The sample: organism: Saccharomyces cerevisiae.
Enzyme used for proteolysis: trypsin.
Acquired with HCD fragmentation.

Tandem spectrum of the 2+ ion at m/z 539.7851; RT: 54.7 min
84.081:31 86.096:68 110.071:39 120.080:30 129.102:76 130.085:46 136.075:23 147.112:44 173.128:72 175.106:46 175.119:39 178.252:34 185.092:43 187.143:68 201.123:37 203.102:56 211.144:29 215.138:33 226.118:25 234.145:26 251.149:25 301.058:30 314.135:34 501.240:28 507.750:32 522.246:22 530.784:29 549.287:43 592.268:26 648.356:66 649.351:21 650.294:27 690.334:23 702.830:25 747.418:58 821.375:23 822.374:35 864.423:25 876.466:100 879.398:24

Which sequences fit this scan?
  TTEVVSEVSK, 99%

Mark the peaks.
{"y8": 876.466, "y1-H2O": 129.102, "y6": 648.356, "y7": 747.418, "b2": 203.102, "a2": 175.106, "y1-NH3": 130.085, "y1": 147.112, "y5": 549.287, "b2-H2O": 185.092, "b3-H2O": 314.135, "imm(K-NH3)": 84.081, "parent-H2O^2+": 530.784, "y2": 234.145}

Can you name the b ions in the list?
b2.

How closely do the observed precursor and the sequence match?
+0.3 ppm, based on a calculated m/z of 539.7850.

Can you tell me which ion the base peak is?
That peak, m/z 876.466, is y8: the last 8 residues (EVVSEVSK), charge 1+.

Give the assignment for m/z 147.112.
mz=147.112; ion=y1; description=the last residue (K), charge 1+